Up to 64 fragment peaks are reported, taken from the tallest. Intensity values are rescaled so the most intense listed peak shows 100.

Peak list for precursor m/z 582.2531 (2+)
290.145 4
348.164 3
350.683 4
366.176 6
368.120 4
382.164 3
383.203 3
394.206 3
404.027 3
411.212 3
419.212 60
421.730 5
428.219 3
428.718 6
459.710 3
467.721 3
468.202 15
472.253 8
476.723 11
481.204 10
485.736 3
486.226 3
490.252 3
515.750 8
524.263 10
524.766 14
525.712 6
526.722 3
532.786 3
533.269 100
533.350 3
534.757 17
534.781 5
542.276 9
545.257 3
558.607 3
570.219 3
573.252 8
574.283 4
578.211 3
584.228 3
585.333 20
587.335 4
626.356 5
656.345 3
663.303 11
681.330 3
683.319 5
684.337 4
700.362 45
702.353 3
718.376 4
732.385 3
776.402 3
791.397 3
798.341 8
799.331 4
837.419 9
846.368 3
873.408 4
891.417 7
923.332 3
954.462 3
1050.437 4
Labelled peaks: {"y2": 290.145, "b3-18": 348.164, "y6-98^2": 350.683, "b3": 366.176, "internal DHD": 368.120, "y7-98^2": 419.212, "y7^2": 468.202, "y4-98": 472.253, "y8-98^2": 476.723, "b4": 481.204, "y8^2": 525.712, "p-98^2": 533.269, "y4": 570.219, "p-18^2": 573.252, "y5-98": 585.333, "b6-98": 663.303, "y5": 683.319, "y6-98": 700.362, "b7-98": 776.402, "y6": 798.341, "y7-98": 837.419, "b8-98": 891.417, "y8": 1050.437}
Peptide call: LDHDLS[+79.9663]LDR - 99%
Chemical formula: C45H75N14O20P
Share of listed intensity explained: 67%
Bond coverage: 6 of 8
From protein: DmX-like protein 2 (DMXL2, Q8TDJ6)
Residues: 446-454
Measured neutral mass: 1162.492 Da

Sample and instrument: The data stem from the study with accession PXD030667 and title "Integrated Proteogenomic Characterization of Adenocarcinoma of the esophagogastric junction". Sample: Homo sapiens. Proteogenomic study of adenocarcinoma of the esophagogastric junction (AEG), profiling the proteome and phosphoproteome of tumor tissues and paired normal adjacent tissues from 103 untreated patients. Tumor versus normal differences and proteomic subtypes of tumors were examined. Proteins were digested with trypsin. Mass spectrometer used: autoflex.